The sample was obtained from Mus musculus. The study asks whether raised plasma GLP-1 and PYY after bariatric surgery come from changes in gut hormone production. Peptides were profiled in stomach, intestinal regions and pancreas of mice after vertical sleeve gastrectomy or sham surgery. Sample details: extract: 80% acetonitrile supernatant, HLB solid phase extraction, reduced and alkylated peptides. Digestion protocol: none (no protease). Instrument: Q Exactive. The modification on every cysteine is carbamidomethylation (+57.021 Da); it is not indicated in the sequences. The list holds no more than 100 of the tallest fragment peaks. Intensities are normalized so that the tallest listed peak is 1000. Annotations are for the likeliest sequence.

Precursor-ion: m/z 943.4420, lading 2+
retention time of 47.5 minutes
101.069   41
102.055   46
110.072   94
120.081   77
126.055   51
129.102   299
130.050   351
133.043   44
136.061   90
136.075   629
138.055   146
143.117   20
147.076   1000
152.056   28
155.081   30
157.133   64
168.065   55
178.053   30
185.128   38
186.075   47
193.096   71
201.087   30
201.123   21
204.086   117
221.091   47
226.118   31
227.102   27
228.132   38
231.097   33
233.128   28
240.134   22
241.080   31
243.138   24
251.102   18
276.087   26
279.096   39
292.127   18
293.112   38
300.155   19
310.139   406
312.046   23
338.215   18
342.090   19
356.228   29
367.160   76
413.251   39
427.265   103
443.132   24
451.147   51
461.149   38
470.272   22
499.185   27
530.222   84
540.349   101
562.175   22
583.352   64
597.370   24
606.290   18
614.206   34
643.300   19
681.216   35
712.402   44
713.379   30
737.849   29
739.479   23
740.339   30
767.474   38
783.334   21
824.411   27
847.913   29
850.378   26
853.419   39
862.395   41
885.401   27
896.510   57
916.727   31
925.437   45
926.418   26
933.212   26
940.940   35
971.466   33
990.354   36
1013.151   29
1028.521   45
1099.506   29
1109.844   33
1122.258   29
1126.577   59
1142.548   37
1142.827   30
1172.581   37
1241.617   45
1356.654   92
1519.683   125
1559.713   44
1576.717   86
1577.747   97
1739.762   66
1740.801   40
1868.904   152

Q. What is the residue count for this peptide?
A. The peptide is 17 residues long.

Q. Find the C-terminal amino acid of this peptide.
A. Q (glutamine).

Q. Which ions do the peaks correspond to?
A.
m/z 147.076: y1 +Q
m/z 310.139: y2 +Y
m/z 367.160: y3 +G
m/z 530.222: y4 +Y
m/z 185.128: b2 +AI
m/z 427.265: b4 +KN
m/z 540.349: b5 +L
m/z 597.370: b6 +G
m/z 767.474: b8 +GL
m/z 896.510: b9 +E
m/z 1356.654: b13
m/z 130.050: y1-NH3
m/z 292.127: y2-H2O
m/z 293.112: y2-NH3
m/z 1559.713: b15-NH3
m/z 157.133: a2
m/z 739.479: a8
m/z 193.096: int YG-CO
m/z 221.091: int YG
m/z 228.132: int NL
m/z 231.097: int ET
m/z 251.102: int DY-CO
m/z 279.096: int DY
m/z 300.155: int GLE
m/z 356.228: int IKN
m/z 413.251: int KNLG
m/z 451.147: int DDYG
m/z 461.149: int TEDD
m/z 499.185: int DYGY
m/z 101.069: imm(Q)
m/z 102.055: imm(E)
m/z 136.075: imm(Y)

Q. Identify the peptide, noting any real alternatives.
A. AIKNLGGLETEDDYGYQ
Assignment confidence: 99%

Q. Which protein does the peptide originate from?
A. Cathepsin F (Ctsf, Q9R013), residues 322 to 338.